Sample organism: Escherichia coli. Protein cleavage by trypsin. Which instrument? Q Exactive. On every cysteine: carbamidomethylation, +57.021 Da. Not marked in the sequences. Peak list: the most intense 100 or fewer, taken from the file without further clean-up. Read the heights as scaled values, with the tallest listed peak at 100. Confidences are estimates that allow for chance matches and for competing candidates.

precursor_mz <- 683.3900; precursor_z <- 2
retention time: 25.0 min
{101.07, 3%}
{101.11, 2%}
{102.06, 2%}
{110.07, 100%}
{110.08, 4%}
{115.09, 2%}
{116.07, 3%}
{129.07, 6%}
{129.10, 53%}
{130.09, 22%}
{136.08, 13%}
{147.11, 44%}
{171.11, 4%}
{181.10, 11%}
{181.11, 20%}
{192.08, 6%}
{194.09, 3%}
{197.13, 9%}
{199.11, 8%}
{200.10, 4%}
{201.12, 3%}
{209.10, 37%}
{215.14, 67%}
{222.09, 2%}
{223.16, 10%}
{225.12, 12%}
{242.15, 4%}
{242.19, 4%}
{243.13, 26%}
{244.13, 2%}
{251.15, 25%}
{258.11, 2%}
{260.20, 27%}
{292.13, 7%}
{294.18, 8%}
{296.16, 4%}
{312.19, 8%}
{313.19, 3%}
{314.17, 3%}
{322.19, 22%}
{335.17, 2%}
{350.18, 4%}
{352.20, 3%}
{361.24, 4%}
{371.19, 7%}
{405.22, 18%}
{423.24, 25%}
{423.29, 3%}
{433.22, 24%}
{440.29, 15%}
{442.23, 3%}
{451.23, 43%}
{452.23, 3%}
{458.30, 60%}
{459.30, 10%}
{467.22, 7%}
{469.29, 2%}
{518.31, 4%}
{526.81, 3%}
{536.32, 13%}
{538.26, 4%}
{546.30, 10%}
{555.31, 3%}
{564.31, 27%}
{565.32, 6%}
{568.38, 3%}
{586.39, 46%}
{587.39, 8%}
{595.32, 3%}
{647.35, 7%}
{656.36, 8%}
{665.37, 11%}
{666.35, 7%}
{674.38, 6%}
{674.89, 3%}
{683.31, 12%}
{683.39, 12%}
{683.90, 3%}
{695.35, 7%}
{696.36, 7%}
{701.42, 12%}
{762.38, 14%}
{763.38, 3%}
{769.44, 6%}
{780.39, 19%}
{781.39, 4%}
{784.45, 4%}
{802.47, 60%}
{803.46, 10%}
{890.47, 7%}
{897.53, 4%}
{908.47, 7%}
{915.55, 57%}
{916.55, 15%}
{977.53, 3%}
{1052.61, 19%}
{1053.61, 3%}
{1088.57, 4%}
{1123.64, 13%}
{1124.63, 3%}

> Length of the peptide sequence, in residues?
Residues: 12.

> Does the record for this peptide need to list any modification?
No, none to report.

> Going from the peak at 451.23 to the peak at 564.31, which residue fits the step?
Observed 113.08, residue mass 113.08, matched to leucine or isoleucine (L/I).

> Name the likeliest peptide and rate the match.
1) EIAHLTDKPTLK (confidence 99%)

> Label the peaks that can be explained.
101.11 -> immonium K | 102.06 -> a1 | 110.07 -> immonium H | 129.10 -> y1-H2O | 130.09 -> y1-NH3 | 147.11 -> y1 | 171.11 -> internal PT-CO | 181.10 -> internal PT-H2O | 199.11 -> internal PT | 209.10 -> internal AH | 215.14 -> a2 | 223.16 -> internal HL-CO | 225.12 -> b2-H2O | 242.19 -> y2-H2O | 243.13 -> b2 | 244.13 -> internal DK | 251.15 -> internal HL | 260.20 -> y2 | 294.18 -> internal PTL-H2O | 296.16 -> b3-H2O | 312.19 -> internal PTL | 314.17 -> b3 | 322.19 -> internal IAH | 352.20 -> internal HLT | 361.24 -> y3 | 423.24 -> a4 | 433.22 -> b4-H2O | 440.29 -> y4-H2O | 442.23 -> internal TDKP | 451.23 -> b4 | 452.23 -> b4 13C | 458.30 -> y4 | 459.30 -> y4 13C | 467.22 -> internal HLTD | 526.81 -> y9++ | 536.32 -> a5 | 546.30 -> b5-H2O | 564.31 -> b5 | 565.32 -> b5 13C | 568.38 -> y5-H2O | 586.39 -> y5 | 587.39 -> y5 13C | 647.35 -> b6-H2O | 665.37 -> b6 | 674.38 -> prec-H2O++ | 674.89 -> prec-H2O++ 13C | 683.39 -> prec++ | 683.90 -> prec++ 13C | 701.42 -> y6 | 762.38 -> b7-H2O | 763.38 -> b7-H2O 13C | 780.39 -> b7 | 781.39 -> b7 13C | 784.45 -> y7-H2O | 802.47 -> y7 | 803.46 -> y7 13C | 890.47 -> b8-H2O | 915.55 -> y8 | 916.55 -> y8 13C | 1052.61 -> y9 | 1053.61 -> y9 13C | 1088.57 -> b10-H2O | 1123.64 -> y10 | 1124.63 -> y10 13C

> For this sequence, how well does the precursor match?
By calculation the m/z is 683.3905, which means an error of -0.7 ppm.

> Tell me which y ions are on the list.
y1, y2, y3, y4, y5, y6, y7, y8, y9 and y10.

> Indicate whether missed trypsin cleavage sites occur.
Count: 0.

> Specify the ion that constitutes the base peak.
Identity of m/z 110.07: immonium H - the immonium ion of histidine.